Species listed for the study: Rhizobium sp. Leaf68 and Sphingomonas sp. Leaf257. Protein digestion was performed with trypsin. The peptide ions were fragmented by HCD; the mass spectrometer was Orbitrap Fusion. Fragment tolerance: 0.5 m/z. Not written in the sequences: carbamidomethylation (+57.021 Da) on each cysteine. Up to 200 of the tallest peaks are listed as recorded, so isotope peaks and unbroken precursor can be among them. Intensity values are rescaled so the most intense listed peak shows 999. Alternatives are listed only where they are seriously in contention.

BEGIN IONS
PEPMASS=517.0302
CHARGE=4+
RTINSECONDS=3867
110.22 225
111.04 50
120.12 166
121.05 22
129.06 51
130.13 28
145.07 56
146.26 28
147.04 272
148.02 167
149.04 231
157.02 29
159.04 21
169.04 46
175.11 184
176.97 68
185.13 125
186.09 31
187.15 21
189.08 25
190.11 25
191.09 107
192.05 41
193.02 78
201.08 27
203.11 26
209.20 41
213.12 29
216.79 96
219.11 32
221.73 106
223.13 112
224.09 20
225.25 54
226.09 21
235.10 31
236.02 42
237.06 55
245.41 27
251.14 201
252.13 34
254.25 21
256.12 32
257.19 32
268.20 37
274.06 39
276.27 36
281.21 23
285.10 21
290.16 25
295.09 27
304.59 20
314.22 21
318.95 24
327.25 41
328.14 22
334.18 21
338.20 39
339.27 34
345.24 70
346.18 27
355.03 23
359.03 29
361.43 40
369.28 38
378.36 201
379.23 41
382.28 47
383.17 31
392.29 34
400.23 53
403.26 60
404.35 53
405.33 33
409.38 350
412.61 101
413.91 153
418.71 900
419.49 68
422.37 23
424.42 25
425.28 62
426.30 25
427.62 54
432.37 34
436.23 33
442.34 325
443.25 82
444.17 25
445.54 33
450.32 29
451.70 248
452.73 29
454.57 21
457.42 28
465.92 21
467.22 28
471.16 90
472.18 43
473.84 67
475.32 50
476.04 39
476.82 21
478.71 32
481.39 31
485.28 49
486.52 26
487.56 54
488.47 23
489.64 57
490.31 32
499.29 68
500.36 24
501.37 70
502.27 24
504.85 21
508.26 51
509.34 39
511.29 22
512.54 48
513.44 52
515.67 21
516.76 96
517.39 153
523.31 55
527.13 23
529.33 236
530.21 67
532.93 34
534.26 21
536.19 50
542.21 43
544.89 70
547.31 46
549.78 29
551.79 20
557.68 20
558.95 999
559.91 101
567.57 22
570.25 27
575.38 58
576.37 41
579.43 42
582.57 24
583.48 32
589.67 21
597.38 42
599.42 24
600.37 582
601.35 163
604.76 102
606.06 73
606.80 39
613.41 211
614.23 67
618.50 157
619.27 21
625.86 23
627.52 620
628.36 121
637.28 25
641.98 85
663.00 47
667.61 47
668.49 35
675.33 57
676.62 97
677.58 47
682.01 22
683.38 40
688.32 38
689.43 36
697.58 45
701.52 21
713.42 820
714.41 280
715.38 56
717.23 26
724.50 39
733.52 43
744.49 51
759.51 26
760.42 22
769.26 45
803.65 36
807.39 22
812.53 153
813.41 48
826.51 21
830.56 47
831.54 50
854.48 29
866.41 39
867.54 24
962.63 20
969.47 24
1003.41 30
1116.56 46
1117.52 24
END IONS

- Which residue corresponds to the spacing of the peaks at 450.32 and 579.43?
  Here the gap is 129.11, a match for glutamate (E) with its residue mass of 129.04.

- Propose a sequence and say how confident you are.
  1) HLKAEGFAFDHVLASPAVR - confident, 99%

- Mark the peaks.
  120.12 [imm(F)] | 175.11 [y1] | 221.73 [y4^2+] | 223.13 [a2] | 251.14 [b2] | 345.24 [y3] | 418.71 [b11^3+] | 442.34 [y4] | 443.25 [y4 iso1] | 450.32 [b4] | 451.70 [b12^3+] | 529.33 [y5] | 530.21 [y5 iso1] | 558.95 [b10^2+] | 579.43 [b5] | 600.37 [y6] | 601.35 [y6 iso1] | 618.50 [b11-18^2+] | 627.52 [b11^2+] | 641.98 [y12^2+] | 713.42 [y7] | 714.41 [y7 iso1] | 812.53 [y8] | 813.41 [y8 iso1] | 854.48 [b8] | 1116.56 [b10] | 1117.52 [b10 iso1]

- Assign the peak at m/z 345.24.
  The ion y3 accounts for m/z 345.24: the last 3 residues (AVR), charge 1+.

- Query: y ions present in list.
  y1, y3, y4, y5, y6, y7, y8 and y12.